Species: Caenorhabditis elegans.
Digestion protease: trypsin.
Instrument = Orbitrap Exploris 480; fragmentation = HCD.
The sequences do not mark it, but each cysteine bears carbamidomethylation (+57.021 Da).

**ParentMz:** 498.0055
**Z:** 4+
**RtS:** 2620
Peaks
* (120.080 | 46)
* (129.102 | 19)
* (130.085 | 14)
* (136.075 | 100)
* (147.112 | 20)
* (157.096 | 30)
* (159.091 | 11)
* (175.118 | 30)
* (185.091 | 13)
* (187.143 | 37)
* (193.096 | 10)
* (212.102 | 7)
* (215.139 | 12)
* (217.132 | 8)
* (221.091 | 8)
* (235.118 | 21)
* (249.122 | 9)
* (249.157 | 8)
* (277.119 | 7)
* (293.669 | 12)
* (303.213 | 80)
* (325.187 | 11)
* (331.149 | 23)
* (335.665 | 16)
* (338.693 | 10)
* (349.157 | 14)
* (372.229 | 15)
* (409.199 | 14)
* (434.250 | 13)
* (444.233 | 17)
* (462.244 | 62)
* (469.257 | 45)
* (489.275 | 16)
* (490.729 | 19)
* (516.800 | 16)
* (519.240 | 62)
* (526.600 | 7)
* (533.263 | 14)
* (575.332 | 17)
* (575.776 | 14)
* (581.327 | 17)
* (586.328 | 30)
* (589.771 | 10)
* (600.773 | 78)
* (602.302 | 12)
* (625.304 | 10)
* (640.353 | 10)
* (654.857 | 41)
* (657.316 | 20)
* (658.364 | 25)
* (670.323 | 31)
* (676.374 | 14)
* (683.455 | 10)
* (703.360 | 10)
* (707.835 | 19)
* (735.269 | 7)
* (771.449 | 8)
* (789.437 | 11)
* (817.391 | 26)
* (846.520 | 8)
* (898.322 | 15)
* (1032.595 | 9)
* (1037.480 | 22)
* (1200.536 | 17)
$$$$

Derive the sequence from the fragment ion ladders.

The precursor has m/z 498.0055 and charge 4+, which gives a neutral mass of 1987.993 Da.

Series: y; read from: C-terminus; start: water plus a proton (19.018):
y1 175.118: +156.100 = R
y2 303.213: +128.095 = K
y4 533.263: +230.050 = possibly D + D
y5 670.323: +137.060 = H
y6 817.391: +147.068 = F
y8 1037.480: +220.089 = a gap (could be G + Y, in either order)
y9 1200.536: +163.056 = Y
From the final y ion to the full peptide (MH+): 788.46 = a gap of unknown composition

We read the b series from the N-terminus, starting from a proton (1.007):
b2 235.118: +234.111 = a gap (could be A + Y, or F + S, or H + P, in either order)
b3 349.157: +114.039 = N
b4 462.244: +113.087 = L/I
b5 575.332: +113.088 = L/I
b6 676.374: +101.042 = T

Between the cleavages of b 676.374 and y 1200.536, by the precursor mass: 113.10 = L/I

Putting the steps together: {234.111}NLLTLY{220.089}FH{230.050}KR. This is not a full sequence. I and L are not distinguished.

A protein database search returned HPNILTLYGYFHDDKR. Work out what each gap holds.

HP accounts for the 234.111 gap (calc. 234.112).
GY accounts for the 220.089 gap (calc. 220.085).
DD accounts for the 230.050 gap (calc. 230.054).
Total: 1987.990 Da calculated, 1987.993 Da from the precursor.

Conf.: 99%
What each peak is:
* 120.08 = immonium F
* 136.08 = immonium Y
* 175.12 = y1
* 187.14 = internal LT-CO
* 193.10 = internal YG-CO
* 212.10 = internal PN
* 215.14 = internal LT
* 221.09 = internal YG
* 235.12 = b2
* 303.21 = y2
* 325.19 = internal PNI
* 331.15 = b3-H2O
* 335.67 = y5++
* 338.69 = b6++
* 349.16 = b3
* 409.20 = y6++
* 434.25 = a4
* 444.23 = b4-H2O
* 462.24 = b4
* 490.73 = y7++
* 519.24 = y8++
* 533.26 = y4
* 575.33 = b5
* 600.77 = y9++
* 657.32 = y10++
* 658.36 = b6-H2O
* 670.32 = y5
* 676.37 = b6
* 707.84 = y11++
* 771.45 = b7-H2O
* 817.39 = y6
* 1037.48 = y8
* 1200.54 = y9